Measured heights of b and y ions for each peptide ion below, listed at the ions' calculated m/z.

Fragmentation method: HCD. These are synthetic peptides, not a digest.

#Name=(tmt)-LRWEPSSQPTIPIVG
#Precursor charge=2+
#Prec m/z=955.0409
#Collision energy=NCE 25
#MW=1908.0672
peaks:
(175.108;20) [y2+]
(385.245;509) [y4+]
(498.329;30) [y5+]
(607.330;50) [b8++]
(655.856;20) [b9++]
(696.429;60) [y7+]
(706.380;310) [b10++]
(762.922;999) [b11++]
(811.449;90) [b12++]
(814.477;70) [b4+]
(867.991;390) [b13++]
(917.525;320) [b14++]
(1085.594;20) [b7+]
(1095.604;20) [y11+]
(1213.653;120) [b8+]
(1411.753;30) [b10+]
(1524.837;300) [b11+]
END

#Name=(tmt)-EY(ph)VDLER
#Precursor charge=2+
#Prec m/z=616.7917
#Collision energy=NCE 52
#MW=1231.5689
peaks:
(175.119;999) [y1+]
(304.162;110) [y2+]
(359.213;529) [b1+]
(417.246;390) [y3+]
(532.273;30) [y4+]
(602.242;310) [b2+]
(631.341;10) [y5+]
(701.311;80) [b3+]
(816.338;200) [b4+]
END

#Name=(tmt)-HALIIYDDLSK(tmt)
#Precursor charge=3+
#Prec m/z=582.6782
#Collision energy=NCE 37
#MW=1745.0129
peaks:
(219.637;30) [b2++]
(276.179;150) [b3++]
(332.721;200) [b4++]
(367.229;140) [b1+]
(376.276;350) [y1+]
(389.263;40) [b5++]
(438.266;390) [b2+]
(463.308;909) [y2+]
(528.308;20) [b7++]
(551.350;999) [b3+]
(576.392;290) [y3+]
(585.821;20) [b8++]
(664.434;959) [b4+]
(691.419;260) [y4+]
(777.518;290) [b5+]
(806.446;290) [y5+]
(940.582;10) [b6+]
(969.509;190) [y6+]
(1055.609;10) [b7+]
(1082.593;30) [y7+]
(1170.636;60) [b8+]
END

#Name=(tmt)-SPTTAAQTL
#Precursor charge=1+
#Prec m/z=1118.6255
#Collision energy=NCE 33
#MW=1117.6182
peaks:
(317.202;769) [b1+]
(414.255;30) [b2+]
(515.303;340) [b3+]
(616.350;649) [b4+]
(687.387;999) [b5+]
(758.425;949) [b6+]
(802.430;280) [y8+]
(886.483;899) [b7+]
(987.531;410) [b8+]
END

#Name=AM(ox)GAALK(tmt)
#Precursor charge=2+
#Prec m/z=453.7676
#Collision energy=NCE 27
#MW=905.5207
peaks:
(219.080;260) [b2+]
(276.101;300) [b3+]
(347.138;200) [b4+]
(376.276;529) [y1+]
(418.175;70) [b5+]
(418.249;70) [y6++]
(489.360;480) [y2+]
(531.260;30) [b6+]
(560.397;629) [y3+]
(631.434;130) [y4+]
(688.456;999) [y5+]
END